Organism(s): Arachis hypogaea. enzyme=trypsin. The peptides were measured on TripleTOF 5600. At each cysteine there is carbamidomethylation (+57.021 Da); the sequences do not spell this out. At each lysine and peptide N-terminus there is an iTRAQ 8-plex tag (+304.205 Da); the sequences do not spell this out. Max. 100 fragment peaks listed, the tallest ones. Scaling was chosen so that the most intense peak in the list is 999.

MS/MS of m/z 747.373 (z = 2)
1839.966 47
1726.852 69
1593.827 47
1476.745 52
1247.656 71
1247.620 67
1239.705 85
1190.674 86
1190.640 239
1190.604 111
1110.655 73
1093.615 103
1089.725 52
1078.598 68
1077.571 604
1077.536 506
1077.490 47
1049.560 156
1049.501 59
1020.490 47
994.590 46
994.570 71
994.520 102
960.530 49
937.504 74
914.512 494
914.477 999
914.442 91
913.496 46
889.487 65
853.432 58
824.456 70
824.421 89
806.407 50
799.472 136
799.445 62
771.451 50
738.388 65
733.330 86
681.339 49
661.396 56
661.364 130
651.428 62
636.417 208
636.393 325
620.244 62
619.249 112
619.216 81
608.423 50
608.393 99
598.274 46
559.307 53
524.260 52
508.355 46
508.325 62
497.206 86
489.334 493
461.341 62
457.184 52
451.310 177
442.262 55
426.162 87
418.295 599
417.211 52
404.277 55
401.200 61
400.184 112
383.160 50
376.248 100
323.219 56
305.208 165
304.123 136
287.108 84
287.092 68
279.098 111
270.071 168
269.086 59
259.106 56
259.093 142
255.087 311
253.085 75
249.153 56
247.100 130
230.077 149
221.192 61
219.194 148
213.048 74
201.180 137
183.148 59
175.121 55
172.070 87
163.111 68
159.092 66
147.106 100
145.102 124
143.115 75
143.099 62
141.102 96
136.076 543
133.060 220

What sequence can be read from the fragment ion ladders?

Charge 2+ and m/z 747.373 put the neutral mass of the precursor at 1492.731 Da.

y series | from C-terminus | start H2O + H+ (19.018):
y1 133.060: +114.042 = N
y2 247.100: +114.040 = N
y3 304.123: +57.023 = G
y4 417.211: +113.088 = L/I
From the last y ion to the intact peptide (MH+): 1076.53 = an open gap

Take a proton (1.007) as the start and read the b series from the N-terminus:
b1 418.295: +417.288 = L/I with the terminal +304.21
b2 489.334: +71.039 = A
b3 636.393: +147.059 = F
b4 799.472: +163.079 = Y
b6 1077.571: +278.099 = a gap, perhaps D + Y, or F + M
b7 1190.640: +113.069 = L/I
b8 1247.656: +57.016 = G
Delta (MH+ - H2O - last b): 228.07 = a gap consistent with N + N

Reading, N- to C-terminus: LAFY{278.099}LGNN (unresolved stretches are given as masses). L is written for L/I.

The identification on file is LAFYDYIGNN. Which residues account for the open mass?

The gap of 278.099 is DY, calculated 278.090.
The whole peptide comes to 1492.750 Da, against 1492.731 measured.

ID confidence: 99%
What each peak is: 914.477 [b5] | 1077.571 [b6] | 418.295 [b1] | 136.076 [Y immonium] | 489.334 [b2] | 636.393 [b3] | 1190.640 [b7] | 133.060 [y1] | 1049.560 [a6] | 230.077 [y2-NH3] | 304.123 [y3] | 799.472 [b4] | 247.100 [y2] | 400.184 [y4-NH3] | 426.162 [int(FYD)] | 1247.656 [b8] | 738.388 [parent-H2O++] | 461.341 [a2] | 417.211 [y4]